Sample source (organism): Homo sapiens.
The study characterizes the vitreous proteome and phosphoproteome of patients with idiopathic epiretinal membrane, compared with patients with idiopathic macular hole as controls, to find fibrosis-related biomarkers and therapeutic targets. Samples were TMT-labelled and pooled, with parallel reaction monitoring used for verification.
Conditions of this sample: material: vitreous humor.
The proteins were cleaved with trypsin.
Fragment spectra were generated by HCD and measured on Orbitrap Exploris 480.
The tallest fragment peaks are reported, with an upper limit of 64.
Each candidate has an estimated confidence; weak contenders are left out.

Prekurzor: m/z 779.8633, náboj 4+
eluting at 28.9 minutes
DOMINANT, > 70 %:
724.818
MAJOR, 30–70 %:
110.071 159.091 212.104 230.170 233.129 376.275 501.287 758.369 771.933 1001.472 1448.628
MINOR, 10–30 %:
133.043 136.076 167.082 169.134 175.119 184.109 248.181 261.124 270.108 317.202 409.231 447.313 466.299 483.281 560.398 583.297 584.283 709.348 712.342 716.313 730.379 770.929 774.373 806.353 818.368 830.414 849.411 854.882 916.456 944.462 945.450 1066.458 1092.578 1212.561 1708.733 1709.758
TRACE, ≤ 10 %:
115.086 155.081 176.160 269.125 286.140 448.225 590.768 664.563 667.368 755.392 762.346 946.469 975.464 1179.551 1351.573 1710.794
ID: (+229.16)-SPSPC(+57.02)WGPNPVPYPGDLGC(+57.02)HESSPHR
Estimated confidence: 0.99
Alternatives: none found
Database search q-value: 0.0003
Source protein: Keratinocyte proline-rich protein (KPRP, Q5T749)
Position in protein: 497-522
Organism: Homo sapiens
Peak annotations:
175.119 y1 +R
409.231 y3 +PH
583.297 y5 +SS
712.342 y6 +E
849.411 y7 +H
1066.458 y9 +GC(+57.02)
1179.551 y10 +L
1351.573 y12 +GD
1448.628 y13 +P
724.818 y13²⁺
806.353 y14²⁺ +Y
1708.733 y15 +P
854.882 y15²⁺
317.202 b1 +(+229.16)-S
501.287 b3 +PS
758.369 b5 +PC(+57.02)
944.462 b6 +W
1001.472 b7 +G
1212.561 b9 +PN
716.313 y13-NH3²⁺
483.281 b3-H2O
730.379 a5
916.456 a6
155.081 internal-GP
184.109 internal-PN-CO
212.104 internal-PN
233.129 internal-PY-CO
261.124 internal-PY
269.125 internal-GPN
270.108 internal-PGD
286.140 internal-GDL
110.071 immonium H
133.043 immonium C(cam)
136.076 immonium Y
159.091 immonium W
230.170 whole tag